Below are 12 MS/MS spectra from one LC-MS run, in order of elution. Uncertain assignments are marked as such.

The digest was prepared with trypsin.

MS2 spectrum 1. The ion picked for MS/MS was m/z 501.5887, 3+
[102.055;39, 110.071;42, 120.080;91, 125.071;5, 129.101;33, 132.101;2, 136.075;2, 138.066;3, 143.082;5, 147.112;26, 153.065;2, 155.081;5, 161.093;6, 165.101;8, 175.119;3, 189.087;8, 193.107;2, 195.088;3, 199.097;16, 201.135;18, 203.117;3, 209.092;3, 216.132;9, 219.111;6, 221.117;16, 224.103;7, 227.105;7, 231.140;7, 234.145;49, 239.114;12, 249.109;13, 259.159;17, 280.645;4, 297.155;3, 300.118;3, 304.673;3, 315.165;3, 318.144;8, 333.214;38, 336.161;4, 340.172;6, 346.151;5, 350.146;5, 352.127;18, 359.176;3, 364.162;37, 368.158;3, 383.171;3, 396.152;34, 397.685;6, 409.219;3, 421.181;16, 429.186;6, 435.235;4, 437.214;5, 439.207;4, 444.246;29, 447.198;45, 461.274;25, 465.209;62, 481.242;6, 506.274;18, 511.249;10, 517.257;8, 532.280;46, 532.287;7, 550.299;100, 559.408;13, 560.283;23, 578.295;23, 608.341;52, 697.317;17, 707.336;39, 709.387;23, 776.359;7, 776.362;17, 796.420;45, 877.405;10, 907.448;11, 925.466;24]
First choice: PEHTIESTFQVSK (prob. 99%)
Ion assignments: y1+ = 147.112, y2+ = 234.145, y3+ = 333.214, y4+ = 461.274, y4++ = 231.140, y5+ = 608.341, y5++ = 304.673, y6+ = 709.387, y7+ = 796.420, y8+ = 925.466, b2+ = 227.105, b3+ = 364.162, b4+ = 465.209, b5+ = 578.295, b6+ = 707.336, b7++ = 397.685, y1-H2O+ = 129.101, y2-H2O+ = 216.132, y4-NH3+ = 444.246, y8-H2O+ = 907.448, b2-H2O+ = 209.092, b3-H2O+ = 346.151, b4-H2O+ = 447.198, b4-H2O++ = 224.103, b5-H2O+ = 560.283, b5-H2O++ = 280.645, b7-H2O+ = 776.359, b8-H2O+ = 877.405, b8-H2O++ = 439.207, a4+ = 437.214, a5+ = 550.299, internal ST-CO = 161.093, internal ST = 189.087, internal HT = 239.114, internal QVS-H2O = 297.155, internal QVS = 315.165, internal EHT-H2O = 350.146, internal EHT = 368.158, internal EHTI = 481.242, E immonium = 102.055, H immonium = 110.071, F immonium = 120.080

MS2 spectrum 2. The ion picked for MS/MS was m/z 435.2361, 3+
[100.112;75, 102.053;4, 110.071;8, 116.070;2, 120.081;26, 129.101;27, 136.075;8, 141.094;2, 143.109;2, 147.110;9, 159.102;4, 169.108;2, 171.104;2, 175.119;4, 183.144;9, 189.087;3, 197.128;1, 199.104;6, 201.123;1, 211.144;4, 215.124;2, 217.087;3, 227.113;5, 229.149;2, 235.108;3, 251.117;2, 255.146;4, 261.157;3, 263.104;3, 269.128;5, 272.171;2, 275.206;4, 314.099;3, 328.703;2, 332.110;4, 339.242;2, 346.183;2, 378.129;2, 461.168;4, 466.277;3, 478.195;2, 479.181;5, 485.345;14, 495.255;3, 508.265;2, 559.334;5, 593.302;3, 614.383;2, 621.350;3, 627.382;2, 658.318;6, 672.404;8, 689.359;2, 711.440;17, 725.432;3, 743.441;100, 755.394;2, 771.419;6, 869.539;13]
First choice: FDDTIPEPIKK via the M+1 peak (prob. 95%)
Ion assignments: y2+ = 275.206, y4+ = 485.345, y5+ = 614.383, y6+ = 711.440, b2+ = 263.104, b3+ = 378.129, b4+ = 479.181, y1-H2O+ = 129.101, b4-H2O+ = 461.168, a2+ = 235.108, F immonium = 120.081

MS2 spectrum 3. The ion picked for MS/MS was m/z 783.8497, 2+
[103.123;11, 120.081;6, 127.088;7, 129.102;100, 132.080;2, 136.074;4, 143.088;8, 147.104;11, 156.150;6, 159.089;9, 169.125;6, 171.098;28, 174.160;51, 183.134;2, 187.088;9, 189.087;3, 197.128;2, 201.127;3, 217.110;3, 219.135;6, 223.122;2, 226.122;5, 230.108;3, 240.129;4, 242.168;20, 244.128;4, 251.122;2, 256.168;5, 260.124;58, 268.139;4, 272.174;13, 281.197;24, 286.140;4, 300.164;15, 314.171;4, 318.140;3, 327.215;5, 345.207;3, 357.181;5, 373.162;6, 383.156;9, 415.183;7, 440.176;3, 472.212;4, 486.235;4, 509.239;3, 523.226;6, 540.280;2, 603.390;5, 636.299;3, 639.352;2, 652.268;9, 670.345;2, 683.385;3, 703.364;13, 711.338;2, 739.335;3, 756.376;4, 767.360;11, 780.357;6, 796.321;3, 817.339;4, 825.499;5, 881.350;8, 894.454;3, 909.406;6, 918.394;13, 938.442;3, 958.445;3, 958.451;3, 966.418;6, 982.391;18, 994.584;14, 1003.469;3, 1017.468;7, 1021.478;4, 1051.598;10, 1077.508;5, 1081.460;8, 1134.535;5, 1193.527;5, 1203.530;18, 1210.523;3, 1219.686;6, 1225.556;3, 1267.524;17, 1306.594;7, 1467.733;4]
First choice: LWGEVTNN(deam)ESM(ox)NR (prob. 30%); alternatively LWGEVTN(deam)NESM(ox)NR (prob. 30%); alternatively LWGEVTENDSM(ox)NR (prob. 20%)
Ion assignments (first sequence): y4+ = 523.226, y5+ = 652.268, y7+ = 881.350, y8+ = 982.391, y9+ = 1081.460, y10+ = 1210.523, y11+ = 1267.524, b4+ = 486.235, y7-CH4SO+ = 817.339, y8-CH4SO+ = 918.394, y9-CH4SO+ = 1017.468, y11-CH4SO+ = 1203.530, a2+ = 272.174

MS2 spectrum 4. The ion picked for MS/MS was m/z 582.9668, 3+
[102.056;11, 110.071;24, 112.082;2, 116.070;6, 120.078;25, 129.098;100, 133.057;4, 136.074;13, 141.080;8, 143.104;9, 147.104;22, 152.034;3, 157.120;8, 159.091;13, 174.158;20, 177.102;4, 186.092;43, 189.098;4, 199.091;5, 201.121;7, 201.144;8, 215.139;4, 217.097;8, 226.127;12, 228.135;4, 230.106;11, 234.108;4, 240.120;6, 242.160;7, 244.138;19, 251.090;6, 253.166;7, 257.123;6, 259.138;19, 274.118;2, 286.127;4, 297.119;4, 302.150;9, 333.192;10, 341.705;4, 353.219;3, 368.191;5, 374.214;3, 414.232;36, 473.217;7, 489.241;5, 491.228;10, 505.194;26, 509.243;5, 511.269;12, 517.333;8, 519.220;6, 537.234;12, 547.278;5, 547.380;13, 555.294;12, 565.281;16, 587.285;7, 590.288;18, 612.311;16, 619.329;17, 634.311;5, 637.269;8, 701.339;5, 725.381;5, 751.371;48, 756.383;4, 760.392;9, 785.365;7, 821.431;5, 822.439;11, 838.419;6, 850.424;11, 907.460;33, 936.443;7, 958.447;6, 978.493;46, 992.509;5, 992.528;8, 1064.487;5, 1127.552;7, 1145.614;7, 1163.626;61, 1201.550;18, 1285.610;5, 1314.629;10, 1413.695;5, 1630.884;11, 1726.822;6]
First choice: none found

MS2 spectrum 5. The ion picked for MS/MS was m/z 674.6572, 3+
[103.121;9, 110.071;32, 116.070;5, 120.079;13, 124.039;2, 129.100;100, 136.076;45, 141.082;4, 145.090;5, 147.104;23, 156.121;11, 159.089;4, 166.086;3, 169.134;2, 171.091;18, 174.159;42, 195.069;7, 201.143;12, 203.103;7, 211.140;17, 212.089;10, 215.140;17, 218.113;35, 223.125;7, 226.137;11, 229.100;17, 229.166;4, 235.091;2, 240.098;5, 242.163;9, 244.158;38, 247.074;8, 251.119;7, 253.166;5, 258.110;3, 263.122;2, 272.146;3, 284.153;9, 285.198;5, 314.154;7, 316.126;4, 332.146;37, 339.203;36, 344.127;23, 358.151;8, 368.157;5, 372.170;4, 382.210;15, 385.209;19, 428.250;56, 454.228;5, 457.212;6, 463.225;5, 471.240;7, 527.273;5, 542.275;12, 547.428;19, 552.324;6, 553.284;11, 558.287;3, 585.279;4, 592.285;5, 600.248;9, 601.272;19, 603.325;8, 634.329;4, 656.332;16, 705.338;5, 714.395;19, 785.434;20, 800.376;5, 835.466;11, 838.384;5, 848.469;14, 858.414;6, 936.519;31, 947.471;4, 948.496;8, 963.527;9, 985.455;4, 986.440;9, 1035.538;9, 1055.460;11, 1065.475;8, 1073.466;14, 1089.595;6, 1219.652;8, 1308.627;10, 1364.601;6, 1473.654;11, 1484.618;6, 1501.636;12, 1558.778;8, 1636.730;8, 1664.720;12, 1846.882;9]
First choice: NNSFHISGESYAGHYLPK via the M+1 peak (prob. 99%)
Ion assignments: y6+ = 714.395, y7+ = 785.434, y8+ = 948.496, y9+ = 1035.538, y12+ = 1308.627, y14+ = 1558.778, b3+ = 316.126, b5+ = 600.248, b7+ = 800.376, b9+ = 986.440, b10+ = 1073.466, b13+ = 1364.601, b14+ = 1501.636, b15+ = 1664.720, b10-H2O+ = 1055.460, b14-NH3+ = 1484.618, a14+ = 1473.654, a15+ = 1636.730, internal GHY = 358.151, internal SFH = 372.170, internal GHYL = 471.240, H immonium = 110.071, F immonium = 120.079, Y immonium = 136.076

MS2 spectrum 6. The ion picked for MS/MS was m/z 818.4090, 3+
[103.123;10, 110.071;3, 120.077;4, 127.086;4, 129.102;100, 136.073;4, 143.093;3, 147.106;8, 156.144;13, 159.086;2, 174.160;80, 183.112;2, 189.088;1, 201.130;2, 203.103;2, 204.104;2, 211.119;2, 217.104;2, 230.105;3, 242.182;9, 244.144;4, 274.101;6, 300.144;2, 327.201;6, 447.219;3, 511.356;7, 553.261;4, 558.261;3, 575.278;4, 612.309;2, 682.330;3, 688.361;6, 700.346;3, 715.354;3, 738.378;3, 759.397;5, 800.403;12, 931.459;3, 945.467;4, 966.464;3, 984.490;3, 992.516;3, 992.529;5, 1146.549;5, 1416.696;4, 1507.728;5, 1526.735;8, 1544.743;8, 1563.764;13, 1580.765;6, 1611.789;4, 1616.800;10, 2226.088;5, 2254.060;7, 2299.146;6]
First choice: LNGSLQEVHNTLSNDAAIQGNEK via the M+1 peak (prob. 85%)
Ion assignments: y4+ = 447.219, y5+ = 575.278, y6+ = 688.361, y7+ = 759.397, y9+ = 945.467, y11+ = 1146.549, y15+ = 1611.789, y18++ = 984.490, b14+ = 1507.728, y1-H2O+ = 129.102, y5-NH3+ = 558.261, H immonium = 110.071

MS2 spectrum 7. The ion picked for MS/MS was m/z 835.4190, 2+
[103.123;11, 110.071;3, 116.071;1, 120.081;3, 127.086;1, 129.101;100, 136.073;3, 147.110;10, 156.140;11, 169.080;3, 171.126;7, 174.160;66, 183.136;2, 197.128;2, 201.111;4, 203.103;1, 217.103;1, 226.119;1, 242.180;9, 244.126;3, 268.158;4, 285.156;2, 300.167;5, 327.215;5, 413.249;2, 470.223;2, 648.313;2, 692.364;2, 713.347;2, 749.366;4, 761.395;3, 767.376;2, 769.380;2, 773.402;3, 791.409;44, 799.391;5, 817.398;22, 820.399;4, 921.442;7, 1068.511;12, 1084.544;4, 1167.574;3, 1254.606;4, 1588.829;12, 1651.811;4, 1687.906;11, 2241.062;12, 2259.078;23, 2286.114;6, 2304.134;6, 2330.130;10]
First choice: ITAESVFTATSYNHK via the M+1 peak (prob. 90%)
Ion assignments: y5+ = 648.313, y6+ = 749.366, y7+ = 820.399, y8+ = 921.442, y9+ = 1068.511, y10+ = 1167.574, y11+ = 1254.606, y1-H2O+ = 129.101, y14-H2O++ = 769.380, b2-H2O+ = 197.128, H immonium = 110.071, F immonium = 120.081, Y immonium = 136.073

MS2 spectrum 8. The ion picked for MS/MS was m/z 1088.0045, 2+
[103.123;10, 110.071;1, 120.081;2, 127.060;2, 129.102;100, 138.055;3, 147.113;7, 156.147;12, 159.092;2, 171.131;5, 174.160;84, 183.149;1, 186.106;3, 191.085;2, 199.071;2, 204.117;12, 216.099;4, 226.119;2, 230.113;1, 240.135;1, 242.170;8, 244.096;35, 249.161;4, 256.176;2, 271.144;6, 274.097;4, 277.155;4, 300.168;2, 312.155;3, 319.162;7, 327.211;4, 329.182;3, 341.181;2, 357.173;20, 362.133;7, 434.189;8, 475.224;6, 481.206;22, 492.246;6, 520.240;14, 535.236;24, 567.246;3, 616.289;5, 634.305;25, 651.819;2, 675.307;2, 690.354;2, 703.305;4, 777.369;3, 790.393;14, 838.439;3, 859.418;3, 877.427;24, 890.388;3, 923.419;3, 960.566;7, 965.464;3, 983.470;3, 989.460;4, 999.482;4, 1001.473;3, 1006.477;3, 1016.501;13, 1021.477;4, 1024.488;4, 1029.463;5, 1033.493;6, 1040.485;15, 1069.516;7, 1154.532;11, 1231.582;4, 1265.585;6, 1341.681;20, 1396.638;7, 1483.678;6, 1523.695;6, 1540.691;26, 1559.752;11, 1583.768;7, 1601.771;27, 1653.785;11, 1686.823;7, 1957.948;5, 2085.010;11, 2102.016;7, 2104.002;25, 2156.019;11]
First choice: DGALYLGSNQNYSGVVTDDGK via the M+2 peak (prob. 99%)
Ion assignments: y1+ = 147.113, y3+ = 319.162, y4+ = 434.189, y5+ = 535.236, y6+ = 634.305, y8+ = 790.393, y9+ = 877.427, y10+ = 1040.485, y11+ = 1154.532, y13+ = 1396.638, y14+ = 1483.678, y15+ = 1540.691, y16+ = 1653.785, y18++ = 965.464, b3+ = 244.096, b4+ = 357.173, b5+ = 520.240, y1-H2O+ = 129.102, y6-H2O+ = 616.289, y9-H2O+ = 859.418, b10-H2O+ = 1001.473, a3+ = 216.099, a4+ = 329.182, a5+ = 492.246

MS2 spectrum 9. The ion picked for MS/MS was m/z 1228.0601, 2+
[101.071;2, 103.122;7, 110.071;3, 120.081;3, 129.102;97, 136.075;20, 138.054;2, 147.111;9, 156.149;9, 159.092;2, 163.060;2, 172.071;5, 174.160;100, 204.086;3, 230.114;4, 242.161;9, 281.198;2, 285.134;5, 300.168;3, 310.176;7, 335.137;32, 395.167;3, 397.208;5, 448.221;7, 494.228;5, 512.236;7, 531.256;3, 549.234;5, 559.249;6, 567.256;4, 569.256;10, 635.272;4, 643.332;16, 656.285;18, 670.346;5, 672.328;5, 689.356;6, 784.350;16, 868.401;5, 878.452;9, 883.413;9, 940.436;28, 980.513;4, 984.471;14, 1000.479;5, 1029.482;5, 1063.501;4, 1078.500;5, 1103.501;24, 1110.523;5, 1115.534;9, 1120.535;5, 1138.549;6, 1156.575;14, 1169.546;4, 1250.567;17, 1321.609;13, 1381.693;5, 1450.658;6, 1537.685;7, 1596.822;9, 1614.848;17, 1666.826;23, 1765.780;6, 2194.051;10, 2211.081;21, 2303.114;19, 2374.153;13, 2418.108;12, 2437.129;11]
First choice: NGYLQLNNSEAFYGVQSGSDYK via the M+1 peak (prob. 90%)
Ion assignments: y1+ = 147.111, y2+ = 310.176, y4+ = 512.236, y5+ = 569.256, y6+ = 656.285, y7+ = 784.350, y8+ = 883.413, y9+ = 940.436, y10+ = 1103.501, y11+ = 1250.567, y12+ = 1321.609, y13+ = 1450.658, y14+ = 1537.685, y16+ = 1765.780, b2+ = 172.071, b3+ = 335.137, b4+ = 448.221, b6+ = 689.356, y1-H2O+ = 129.102, y4-H2O+ = 494.228, b5-NH3+ = 559.249, b6-NH3+ = 672.328, Q immonium = 101.071, F immonium = 120.081, Y immonium = 136.075

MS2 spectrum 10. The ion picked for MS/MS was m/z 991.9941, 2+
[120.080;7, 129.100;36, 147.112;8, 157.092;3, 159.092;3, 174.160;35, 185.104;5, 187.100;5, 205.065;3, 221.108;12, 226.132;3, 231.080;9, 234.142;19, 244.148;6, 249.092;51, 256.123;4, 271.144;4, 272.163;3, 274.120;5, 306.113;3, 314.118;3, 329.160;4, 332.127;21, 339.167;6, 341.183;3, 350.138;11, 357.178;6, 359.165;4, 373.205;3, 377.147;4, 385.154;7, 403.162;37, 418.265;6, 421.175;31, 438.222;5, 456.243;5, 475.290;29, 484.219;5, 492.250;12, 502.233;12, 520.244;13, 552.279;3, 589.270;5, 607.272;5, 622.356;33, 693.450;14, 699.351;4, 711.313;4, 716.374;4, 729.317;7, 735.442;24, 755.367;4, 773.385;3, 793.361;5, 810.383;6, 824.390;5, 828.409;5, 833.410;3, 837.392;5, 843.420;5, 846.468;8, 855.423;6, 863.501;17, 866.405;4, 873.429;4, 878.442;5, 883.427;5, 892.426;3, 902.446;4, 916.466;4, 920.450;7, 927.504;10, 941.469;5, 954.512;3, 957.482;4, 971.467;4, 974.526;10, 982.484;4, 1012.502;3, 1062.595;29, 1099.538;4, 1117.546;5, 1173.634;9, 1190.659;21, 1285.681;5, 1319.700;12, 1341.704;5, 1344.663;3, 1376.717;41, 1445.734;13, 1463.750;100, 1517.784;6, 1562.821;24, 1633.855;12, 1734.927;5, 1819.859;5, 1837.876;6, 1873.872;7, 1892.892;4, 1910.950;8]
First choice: M(ox)TTAVSGEQAQQLFGALSK (prob. 99%)
Ion assignments: y1+ = 147.112, y2+ = 234.142, y4+ = 418.265, y5+ = 475.290, y6+ = 622.356, y7+ = 735.442, y8+ = 863.501, y10+ = 1062.595, y11+ = 1190.659, y12+ = 1319.700, y13+ = 1376.717, y14+ = 1463.750, y15+ = 1562.821, y16+ = 1633.855, b2+ = 249.092, b3+ = 350.138, b4+ = 421.175, b5+ = 520.244, b6+ = 607.272, y8-NH3+ = 846.468, y9-NH3+ = 974.526, y11-NH3+ = 1173.634, y14-H2O+ = 1445.734, b2-H2O+ = 231.080, b3-H2O+ = 332.127, b4-CH4SO+ = 357.178, b4-H2O+ = 403.162, b5-CH4SO+ = 456.243, b5-H2O+ = 502.233, b6-H2O+ = 589.270, b18-NH3+ = 1819.859, a5+ = 492.250, internal TAV = 272.163, F immonium = 120.080

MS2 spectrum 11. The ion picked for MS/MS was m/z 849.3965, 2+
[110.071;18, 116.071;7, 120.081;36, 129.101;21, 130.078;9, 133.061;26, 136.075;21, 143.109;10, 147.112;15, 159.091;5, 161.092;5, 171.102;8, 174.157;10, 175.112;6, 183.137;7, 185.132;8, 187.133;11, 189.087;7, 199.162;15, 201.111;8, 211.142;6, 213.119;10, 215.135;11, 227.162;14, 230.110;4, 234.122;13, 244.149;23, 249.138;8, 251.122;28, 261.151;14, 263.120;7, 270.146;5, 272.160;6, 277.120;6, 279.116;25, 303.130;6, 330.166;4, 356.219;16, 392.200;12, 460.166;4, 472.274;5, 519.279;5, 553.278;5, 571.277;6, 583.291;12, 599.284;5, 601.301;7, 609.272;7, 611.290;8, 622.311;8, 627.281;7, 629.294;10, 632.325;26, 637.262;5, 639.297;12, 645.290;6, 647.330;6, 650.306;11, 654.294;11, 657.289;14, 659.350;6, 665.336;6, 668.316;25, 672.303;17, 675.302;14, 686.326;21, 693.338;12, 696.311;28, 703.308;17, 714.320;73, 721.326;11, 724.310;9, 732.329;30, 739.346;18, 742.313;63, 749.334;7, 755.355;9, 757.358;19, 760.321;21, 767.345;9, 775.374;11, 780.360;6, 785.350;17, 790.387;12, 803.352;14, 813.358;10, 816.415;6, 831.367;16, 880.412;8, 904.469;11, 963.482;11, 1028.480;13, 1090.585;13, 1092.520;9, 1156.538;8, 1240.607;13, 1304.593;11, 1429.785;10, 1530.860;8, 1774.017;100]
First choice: MFLFEFTM(ox)PTASEK via the M+3 peak (prob. 80%)
Ion assignments: y1+ = 147.112, y6+ = 632.325, y8+ = 880.412, b2+ = 279.116, b3+ = 392.200, b5+ = 668.316, y1-H2O+ = 129.101, y8-CH4SO+ = 816.415, y9-CH4SO+ = 963.482, y10-CH4SO+ = 1092.520, b5-H2O+ = 650.306, a2+ = 251.122, F immonium = 120.081

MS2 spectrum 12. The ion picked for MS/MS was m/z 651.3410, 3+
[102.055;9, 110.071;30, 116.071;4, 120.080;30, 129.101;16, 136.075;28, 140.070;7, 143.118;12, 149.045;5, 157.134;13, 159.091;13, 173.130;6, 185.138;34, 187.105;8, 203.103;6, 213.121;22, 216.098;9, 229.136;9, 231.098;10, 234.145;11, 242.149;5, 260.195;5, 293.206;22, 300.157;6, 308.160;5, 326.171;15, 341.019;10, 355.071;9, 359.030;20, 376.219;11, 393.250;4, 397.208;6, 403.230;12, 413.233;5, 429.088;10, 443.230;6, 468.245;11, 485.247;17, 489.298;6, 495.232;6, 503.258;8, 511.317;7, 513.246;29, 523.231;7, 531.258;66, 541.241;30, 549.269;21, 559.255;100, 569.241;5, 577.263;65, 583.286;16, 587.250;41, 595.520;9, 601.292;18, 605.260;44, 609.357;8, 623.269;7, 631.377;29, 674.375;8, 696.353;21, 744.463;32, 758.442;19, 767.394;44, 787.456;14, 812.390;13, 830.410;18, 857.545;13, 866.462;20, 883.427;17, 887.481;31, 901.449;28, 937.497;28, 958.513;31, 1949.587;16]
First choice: QPYLVNDAIAVAIDYASK via the M+1 peak (prob. 90%)
Ion assignments: y2+ = 234.145, y4+ = 468.245, y6+ = 696.353, y7+ = 767.394, y8+ = 866.462, y9+ = 937.497, b7+ = 830.410, b8+ = 901.449, y1-H2O+ = 129.101, b7-H2O+ = 812.390, b8-H2O+ = 883.427, Y immonium = 136.075